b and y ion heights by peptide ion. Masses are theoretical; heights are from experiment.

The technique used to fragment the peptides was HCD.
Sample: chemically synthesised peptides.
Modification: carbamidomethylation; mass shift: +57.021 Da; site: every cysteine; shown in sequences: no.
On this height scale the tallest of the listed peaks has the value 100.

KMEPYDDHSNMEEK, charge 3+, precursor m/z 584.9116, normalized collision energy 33
147.11 27 y1
260.14 7 b2
276.16 28 y2
389.19 16 b3
405.20 5 y3
437.69 13 y7 2+
495.20 22 y8 2+
508.71 4 b8 2+
536.24 5 y4
552.23 4 b9 2+
552.72 7 y9 2+
609.25 13 b10 2+
634.25 13 y10 2+
649.30 1 b5
650.28 10 y5
674.77 11 b11 2+
682.77 100 y11 2+
737.31 31 y6
739.29 19 b12 2+
747.30 11 y12 2+
764.33 9 b6
803.81 8 b13 2+
812.82 12 y13 2+
874.37 10 y7
879.36 11 b7
989.40 5 y8
1104.43 10 y9
1267.49 6 y10
1364.54 9 y11

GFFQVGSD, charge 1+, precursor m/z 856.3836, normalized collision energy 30
205.10 41 b2
221.08 19 y2
278.10 11 y3
352.17 100 b3
377.17 24 y4
480.22 55 b4
505.23 12 y5
579.29 26 b5
636.31 8 b6
652.29 6 y6
723.35 4 b7

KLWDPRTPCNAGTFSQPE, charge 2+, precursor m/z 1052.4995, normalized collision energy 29
148.06 6 y1
242.19 7 b2
245.11 80 y2
373.17 3 y3
428.27 9 b3
543.29 100 b4
670.33 4 b11 2+
698.84 4 b12 2+
749.37 11 b13 2+
781.36 3 y14 2+
796.45 3 b6
822.90 11 b14 2+
866.42 16 b15 2+
897.49 4 b7
930.45 66 b16 2+
1339.66 3 b11
1396.68 3 b12
1561.71 11 y14